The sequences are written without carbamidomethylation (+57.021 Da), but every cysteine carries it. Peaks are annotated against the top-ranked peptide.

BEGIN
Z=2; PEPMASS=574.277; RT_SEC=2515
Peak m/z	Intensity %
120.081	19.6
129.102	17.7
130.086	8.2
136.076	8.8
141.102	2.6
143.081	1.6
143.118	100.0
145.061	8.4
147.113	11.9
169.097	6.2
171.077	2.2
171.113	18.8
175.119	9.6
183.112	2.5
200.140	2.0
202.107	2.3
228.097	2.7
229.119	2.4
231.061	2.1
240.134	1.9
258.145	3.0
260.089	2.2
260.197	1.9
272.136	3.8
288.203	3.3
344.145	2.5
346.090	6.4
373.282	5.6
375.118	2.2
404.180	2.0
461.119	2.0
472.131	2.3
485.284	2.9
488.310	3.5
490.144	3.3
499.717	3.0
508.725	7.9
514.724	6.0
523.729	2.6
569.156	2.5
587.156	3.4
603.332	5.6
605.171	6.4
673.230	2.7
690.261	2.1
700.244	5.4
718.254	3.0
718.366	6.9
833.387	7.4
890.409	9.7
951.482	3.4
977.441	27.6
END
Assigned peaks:
mz,ion
147.113,y1+ +K
260.197,y2+ +L
373.282,y3+ +L
488.310,y4+ +D
603.332,y5+ +D
718.366,y6+ +D
833.387,y7+ +D
890.409,y8+ +G
977.441,y9+ +S
171.113,b2+ +GI
258.145,b3+ +S
129.102,y1-H2O+
130.086,y1-NH3+
240.134,b3-H2O+
143.118,a2+
145.061,int SG
229.119,int DL
231.061,int DD
260.089,int SGD
344.145,int DDL
346.090,int DDD
375.118,int SGDD
Putative peptide: GISGDDDDLLK (0.99)
PTMs: none; Molecular formula: C47H78N12O21; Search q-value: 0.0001; Stretches of unproven order: G1-I2

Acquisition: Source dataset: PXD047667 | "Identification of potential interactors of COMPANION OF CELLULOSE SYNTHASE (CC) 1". Derived from Arabidopsis thaliana. Sample conditions: material: seedlings; time: 10 days growth; medium: liquid half-strength Murashige and Skoog with 1% sucrose; extract: microsomal fraction, anti-GFP immunoprecipitation. Protease for the digest: trypsin. Precursors were fragmented using HCD; instrument: Q Exactive HF.